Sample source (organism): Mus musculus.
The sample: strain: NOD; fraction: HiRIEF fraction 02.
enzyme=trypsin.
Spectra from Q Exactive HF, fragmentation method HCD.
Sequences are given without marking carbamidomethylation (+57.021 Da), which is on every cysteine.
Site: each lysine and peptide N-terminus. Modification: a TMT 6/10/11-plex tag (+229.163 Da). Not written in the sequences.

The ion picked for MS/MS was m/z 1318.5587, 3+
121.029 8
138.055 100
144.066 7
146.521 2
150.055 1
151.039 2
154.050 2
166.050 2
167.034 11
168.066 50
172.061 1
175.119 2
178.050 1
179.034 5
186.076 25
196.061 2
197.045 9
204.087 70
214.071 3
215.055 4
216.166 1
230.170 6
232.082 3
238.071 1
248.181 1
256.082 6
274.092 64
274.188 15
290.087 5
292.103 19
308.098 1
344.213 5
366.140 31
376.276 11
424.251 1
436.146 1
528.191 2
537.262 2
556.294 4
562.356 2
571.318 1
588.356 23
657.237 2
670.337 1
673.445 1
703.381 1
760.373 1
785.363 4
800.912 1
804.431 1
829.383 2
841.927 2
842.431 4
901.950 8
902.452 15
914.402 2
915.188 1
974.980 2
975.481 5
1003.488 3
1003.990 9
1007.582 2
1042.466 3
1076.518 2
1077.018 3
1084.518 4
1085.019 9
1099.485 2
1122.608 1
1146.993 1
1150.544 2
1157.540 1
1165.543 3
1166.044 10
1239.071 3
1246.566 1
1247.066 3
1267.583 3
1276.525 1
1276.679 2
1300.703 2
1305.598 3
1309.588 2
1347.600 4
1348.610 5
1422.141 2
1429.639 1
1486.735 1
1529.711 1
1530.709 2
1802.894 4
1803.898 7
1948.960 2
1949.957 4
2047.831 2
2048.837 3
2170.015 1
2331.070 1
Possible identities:
1. GHFYYNISDVR plus an N-glycan near 2353 Da; its composition is open, taking the precursor as the M+1 isotope peak (0.90)
Observed mass: 3952.654 Da
Matched peaks:
  175.119 y1
  274.188 y2
  703.381 y6
  424.251 b2
  571.318 b3
  1309.588 b9-NH3
  138.055 oxonium HexNAc fragment
  144.066 oxonium HexNAc fragment
  168.066 oxonium HexNAc-2H2O
  186.076 oxonium HexNAc-H2O
  204.087 oxonium HexNAc
  366.140 oxonium HexHexNAc
  528.191 oxonium Hex2HexNAc
  901.950 Y1^2
  1003.488 Y2^2
  1084.518 Y3^2
  1165.543 Y4^2
  1246.566 Y5^2
  1802.894 Y1
  230.170 tag ion
  902.452 Y1^2 isotope
  1085.019 Y3^2 isotope
  1247.066 Y5^2 isotope
  1803.898 Y1 isotope